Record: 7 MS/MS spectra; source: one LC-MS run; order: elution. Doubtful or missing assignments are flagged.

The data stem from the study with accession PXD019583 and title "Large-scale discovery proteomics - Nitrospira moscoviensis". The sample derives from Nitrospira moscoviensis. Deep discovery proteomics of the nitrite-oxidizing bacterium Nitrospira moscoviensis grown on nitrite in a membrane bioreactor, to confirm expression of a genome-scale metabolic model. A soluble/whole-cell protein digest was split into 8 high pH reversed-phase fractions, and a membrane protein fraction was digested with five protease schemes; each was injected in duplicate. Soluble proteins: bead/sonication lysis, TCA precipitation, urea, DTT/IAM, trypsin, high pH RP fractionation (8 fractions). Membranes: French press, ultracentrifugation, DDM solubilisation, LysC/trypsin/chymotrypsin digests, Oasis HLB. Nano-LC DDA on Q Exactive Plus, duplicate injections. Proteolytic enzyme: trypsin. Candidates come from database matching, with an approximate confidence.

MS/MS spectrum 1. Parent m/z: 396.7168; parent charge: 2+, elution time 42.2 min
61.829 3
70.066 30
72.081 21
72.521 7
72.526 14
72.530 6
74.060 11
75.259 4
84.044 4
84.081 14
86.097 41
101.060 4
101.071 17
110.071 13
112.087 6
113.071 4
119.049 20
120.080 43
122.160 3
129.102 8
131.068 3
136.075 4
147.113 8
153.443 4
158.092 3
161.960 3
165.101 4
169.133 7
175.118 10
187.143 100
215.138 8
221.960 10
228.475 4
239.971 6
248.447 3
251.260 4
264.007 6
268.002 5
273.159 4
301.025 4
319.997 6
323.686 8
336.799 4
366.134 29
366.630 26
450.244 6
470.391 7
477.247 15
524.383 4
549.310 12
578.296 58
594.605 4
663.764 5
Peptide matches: no peptide assigned

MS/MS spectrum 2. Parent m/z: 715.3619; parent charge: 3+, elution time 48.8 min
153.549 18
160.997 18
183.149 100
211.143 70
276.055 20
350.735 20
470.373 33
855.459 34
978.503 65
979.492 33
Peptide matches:
  WFTDESKMFAEGIGITALK (35%)
Fragment assignments: y16^2 = 855.459, y18^2 +FT = 979.492

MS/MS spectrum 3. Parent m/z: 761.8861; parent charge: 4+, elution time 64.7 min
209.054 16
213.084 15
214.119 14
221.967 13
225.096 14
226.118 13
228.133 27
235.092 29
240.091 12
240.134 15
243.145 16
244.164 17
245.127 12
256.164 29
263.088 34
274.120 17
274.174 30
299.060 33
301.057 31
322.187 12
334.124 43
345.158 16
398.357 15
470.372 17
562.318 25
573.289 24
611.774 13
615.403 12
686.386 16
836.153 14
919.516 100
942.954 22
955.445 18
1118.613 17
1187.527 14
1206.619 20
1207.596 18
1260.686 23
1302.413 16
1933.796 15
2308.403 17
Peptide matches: unidentified

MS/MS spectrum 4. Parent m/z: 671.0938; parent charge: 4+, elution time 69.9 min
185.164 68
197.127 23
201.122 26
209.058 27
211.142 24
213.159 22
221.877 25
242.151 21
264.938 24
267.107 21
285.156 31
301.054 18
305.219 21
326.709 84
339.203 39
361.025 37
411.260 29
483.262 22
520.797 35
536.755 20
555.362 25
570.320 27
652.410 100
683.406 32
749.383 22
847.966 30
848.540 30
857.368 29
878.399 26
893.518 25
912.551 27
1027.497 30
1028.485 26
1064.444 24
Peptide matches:
  AIKQEIPIQIC(cam)C(cam)SLGLMNEHQAK (60%)
Fragment assignments: y4 = 483.262, y9 = 1027.497, b5 = 570.320, b6 +I = 683.406, y2-NH3 = 201.122

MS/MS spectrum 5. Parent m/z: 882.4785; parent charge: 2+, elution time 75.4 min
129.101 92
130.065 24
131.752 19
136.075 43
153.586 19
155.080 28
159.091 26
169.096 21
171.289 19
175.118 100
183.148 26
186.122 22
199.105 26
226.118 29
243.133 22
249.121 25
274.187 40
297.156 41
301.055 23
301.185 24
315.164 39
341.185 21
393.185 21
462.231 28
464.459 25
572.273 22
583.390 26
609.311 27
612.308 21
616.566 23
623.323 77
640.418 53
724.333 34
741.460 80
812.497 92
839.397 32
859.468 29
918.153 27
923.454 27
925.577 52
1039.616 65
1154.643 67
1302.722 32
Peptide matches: unassigned
Seems to contain ions of: KGEFFDNLATGPLVVR (2+, m/z 881.97): y1 = 175.118, b2 = 186.122, y2 = 274.187, b3 = 315.164, y5 = 583.390, y6 = 640.418, b6 = 724.333, y7 = 741.460, y8 = 812.497, y9 = 925.577

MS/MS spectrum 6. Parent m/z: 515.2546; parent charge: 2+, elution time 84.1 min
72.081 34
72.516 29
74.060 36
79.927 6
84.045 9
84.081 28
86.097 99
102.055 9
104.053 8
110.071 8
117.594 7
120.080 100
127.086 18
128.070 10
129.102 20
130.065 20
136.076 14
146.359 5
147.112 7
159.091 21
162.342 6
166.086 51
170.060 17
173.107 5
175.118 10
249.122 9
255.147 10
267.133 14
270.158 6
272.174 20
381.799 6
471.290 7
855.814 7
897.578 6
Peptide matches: unassigned

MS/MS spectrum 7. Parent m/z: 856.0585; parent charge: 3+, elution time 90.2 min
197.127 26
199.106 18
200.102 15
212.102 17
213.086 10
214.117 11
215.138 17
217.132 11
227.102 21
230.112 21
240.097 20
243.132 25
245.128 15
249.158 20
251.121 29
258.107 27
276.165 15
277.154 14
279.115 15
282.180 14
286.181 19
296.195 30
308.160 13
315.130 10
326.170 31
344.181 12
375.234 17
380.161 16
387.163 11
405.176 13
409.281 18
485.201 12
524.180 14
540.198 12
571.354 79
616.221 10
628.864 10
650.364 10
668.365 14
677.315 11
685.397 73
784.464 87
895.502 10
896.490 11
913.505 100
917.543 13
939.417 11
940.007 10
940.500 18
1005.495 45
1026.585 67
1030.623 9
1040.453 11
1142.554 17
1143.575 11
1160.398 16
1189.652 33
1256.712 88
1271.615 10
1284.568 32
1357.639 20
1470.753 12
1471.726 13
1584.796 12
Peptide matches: not identified